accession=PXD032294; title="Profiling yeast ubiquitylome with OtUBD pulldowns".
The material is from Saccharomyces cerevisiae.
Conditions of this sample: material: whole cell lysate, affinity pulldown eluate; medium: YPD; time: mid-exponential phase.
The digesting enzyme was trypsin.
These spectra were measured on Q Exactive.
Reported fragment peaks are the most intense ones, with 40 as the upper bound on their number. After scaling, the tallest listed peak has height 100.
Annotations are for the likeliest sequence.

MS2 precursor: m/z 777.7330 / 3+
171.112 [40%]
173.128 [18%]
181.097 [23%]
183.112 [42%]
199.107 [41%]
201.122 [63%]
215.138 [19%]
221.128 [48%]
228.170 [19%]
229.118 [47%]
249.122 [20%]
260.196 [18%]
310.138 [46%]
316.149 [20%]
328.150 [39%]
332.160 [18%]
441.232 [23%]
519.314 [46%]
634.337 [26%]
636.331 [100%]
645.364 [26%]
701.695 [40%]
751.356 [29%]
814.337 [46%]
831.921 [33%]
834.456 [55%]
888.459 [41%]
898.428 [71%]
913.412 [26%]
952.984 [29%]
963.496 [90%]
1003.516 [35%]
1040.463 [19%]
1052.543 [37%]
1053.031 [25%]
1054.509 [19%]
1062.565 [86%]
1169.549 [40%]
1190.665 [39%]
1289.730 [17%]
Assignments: 260.20 (y2), 519.31 (y5), 634.34 (y6), 834.46 (y8), 963.50 (y9), 1062.57 (y10), 1190.67 (y11), 1289.73 (y12), 645.36 (y12++), 831.92 (y15++), 888.46 (y16++), 952.98 (y17++), 1003.52 (y18++), 701.70 (y19+++), 229.12 (b2), 898.43 (b16-NH3++), 201.12 (a2), 171.11 (internal PT-CO), 181.10 (internal PT-H2O), 199.11 (internal PT), 215.14 (internal TL), 228.17 (internal VK), 310.14 (internal PTE-H2O), 316.15 (internal VES), 328.15 (internal PTE), 441.23 (internal PTEI)
Likeliest peptide: LDPTEIEEDVKVESLDASTLK, probability 0.99
Mods: none | Formula: C100H167N23O40 | Calculated mass: 2330.1741 Da | Matched intensity: 68% | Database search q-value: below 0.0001 | Organism: Saccharomyces cerevisiae